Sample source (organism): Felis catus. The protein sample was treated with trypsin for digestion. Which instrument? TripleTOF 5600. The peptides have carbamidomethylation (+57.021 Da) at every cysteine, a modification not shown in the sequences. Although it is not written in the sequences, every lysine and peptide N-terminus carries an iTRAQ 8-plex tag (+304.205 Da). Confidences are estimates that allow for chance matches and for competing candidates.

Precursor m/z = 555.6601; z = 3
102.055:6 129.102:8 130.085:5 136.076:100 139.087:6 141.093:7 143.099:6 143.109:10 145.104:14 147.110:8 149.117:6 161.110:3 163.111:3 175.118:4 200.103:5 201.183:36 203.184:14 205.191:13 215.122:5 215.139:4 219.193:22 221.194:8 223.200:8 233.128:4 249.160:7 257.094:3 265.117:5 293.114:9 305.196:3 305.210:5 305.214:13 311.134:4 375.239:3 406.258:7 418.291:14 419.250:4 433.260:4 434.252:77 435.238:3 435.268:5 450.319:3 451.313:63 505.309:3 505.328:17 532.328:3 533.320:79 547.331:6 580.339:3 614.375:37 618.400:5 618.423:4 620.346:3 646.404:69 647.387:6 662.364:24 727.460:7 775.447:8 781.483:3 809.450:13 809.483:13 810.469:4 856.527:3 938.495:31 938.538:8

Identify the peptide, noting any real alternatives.
1. EVLYELYK (0.99)

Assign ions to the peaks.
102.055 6 immonium E
129.102 8 ?
130.085 5 ?
136.076 100 immonium Y
139.087 6 ?
141.093 7 ?
143.099 6 ?
143.109 10 ?
145.104 14 ?
147.110 8 ?
149.117 6 ?
161.110 3 ?
163.111 3 ?
175.118 4 ?
200.103 5 ?
201.183 36 ?
203.184 14 ?
205.191 13 ?
215.122 5 ?
215.139 4 ?
219.193 22 ?
221.194 8 ?
223.200 8 ?
233.128 4 ?
249.160 7 ?
257.094 3 ?
265.117 5 ?
293.114 9 ?
305.196 3 ?
305.210 5 tag ion
305.214 13 ?
311.134 4 ?
375.239 3 ?
406.258 7 a1
418.291 14 ?
419.250 4 ?
433.260 4 ?
434.252 77 b1
435.238 3 ?
435.268 5 ?
450.319 3 ?
451.313 63 y1
505.309 3 ?
505.328 17 a2
532.328 3 ?
533.320 79 b2
547.331 6 ?
580.339 3 ?
614.375 37 y2
618.400 5 ?
618.423 4 ?
620.346 3 ?
646.404 69 b3
647.387 6 ?
662.364 24 ?
727.460 7 y3
775.447 8 ?
781.483 3 ?
809.450 13 ?
809.483 13 ?
810.469 4 ?
856.527 3 ?
938.495 31 ?
938.538 8 ?

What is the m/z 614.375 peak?
It is y2 at m/z 614.375: the last 2 residues (YK), charge 1+.

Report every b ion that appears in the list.
b1, b2 and b3.

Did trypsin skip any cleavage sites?
There are none.

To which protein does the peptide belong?
V-type proton ATPase subunit C (ATP6V1C1, A0ABI7Y5Y2), residues 333 to 340.